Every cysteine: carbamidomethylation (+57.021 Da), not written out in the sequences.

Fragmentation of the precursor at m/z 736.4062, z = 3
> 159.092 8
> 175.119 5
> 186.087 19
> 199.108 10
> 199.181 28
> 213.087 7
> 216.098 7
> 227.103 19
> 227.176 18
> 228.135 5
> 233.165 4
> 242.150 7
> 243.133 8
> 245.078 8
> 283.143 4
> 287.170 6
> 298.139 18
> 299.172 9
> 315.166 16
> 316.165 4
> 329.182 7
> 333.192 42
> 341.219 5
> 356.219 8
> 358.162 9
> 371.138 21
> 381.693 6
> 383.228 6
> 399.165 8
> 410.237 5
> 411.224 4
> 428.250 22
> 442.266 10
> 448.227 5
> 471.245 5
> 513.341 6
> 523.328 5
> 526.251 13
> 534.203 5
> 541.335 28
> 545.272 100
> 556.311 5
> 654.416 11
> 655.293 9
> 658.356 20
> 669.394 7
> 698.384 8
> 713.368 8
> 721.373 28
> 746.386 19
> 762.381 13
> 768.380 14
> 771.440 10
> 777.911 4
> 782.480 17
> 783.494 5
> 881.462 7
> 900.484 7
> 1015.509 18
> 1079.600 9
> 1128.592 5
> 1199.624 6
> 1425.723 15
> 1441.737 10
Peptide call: ILSGAVIQPEALDELIPDWK
ID confidence: confident
Other candidates: none in contention
Mods: none
Formula: C102H163N23O31
Theoretical neutral mass: 2206.1885 Da
Peptide ends: one end was not made by the enzyme
Order not shown by the fragments: S3-A5, P9-E10, P17-D18, W19-K20
Peaks accounted for:
159.092 W immonium
199.108 int PE-CO
199.181 a2
213.087 int PD
216.098 y3-NH3^2+
227.103 int PE
227.176 b2
228.135 int GAV
242.150 int IQ
243.133 int EL
245.078 int DE
298.139 int PEA
315.166 int SGAV
316.165 y2-NH3
329.182 int LSGA
333.192 y2
341.219 int VIQ
356.219 int ELI
358.162 int LDE
399.165 int PDW
411.224 int PEAL
442.266 b5
471.245 int LDEL
513.341 a6
523.328 b6-H2O
526.251 int PEALD
541.335 b6
545.272 y4
654.416 b7
655.293 int PEALDE
658.356 y5
713.368 y12^2+
771.440 y6
782.480 b8
900.484 y7
1015.509 y8
1079.600 b11
1128.592 y9
1199.624 y10
1425.723 y12

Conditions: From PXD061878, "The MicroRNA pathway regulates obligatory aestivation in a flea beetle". The sample is from Psylliodes chrysocephalus. The sample: material: whole body, adult females (pool of 4). Proteins were cut into peptides with trypsin. For these measurements the instrument was Q Exactive and fragmentation was done by HCD.